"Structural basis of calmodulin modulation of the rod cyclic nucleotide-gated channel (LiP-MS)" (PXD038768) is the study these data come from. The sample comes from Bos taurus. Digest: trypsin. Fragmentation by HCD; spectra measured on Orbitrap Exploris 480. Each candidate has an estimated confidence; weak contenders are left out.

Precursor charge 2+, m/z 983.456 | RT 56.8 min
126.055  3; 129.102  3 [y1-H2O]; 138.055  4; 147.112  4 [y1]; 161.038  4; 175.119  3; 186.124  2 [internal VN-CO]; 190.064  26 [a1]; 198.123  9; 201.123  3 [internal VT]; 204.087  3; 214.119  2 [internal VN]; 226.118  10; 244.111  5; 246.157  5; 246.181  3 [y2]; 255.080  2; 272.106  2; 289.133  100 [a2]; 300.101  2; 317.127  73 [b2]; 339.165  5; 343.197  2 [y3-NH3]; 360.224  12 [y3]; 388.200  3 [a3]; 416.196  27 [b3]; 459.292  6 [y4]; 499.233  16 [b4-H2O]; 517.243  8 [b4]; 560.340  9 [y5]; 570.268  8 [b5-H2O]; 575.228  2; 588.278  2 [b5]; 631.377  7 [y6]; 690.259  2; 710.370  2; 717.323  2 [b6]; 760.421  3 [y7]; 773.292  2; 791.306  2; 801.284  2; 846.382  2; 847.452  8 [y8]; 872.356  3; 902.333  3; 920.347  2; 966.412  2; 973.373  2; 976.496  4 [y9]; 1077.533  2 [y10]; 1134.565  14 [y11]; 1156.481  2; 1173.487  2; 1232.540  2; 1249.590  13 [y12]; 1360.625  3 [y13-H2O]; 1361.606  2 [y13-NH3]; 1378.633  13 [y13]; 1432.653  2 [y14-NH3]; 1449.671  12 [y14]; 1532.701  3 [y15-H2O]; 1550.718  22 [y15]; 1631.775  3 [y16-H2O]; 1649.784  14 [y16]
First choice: [+57.0215]-C[+57.0215]VVTAEDGTESEATVNVK
Match probability: 55%
Runners-up: nothing close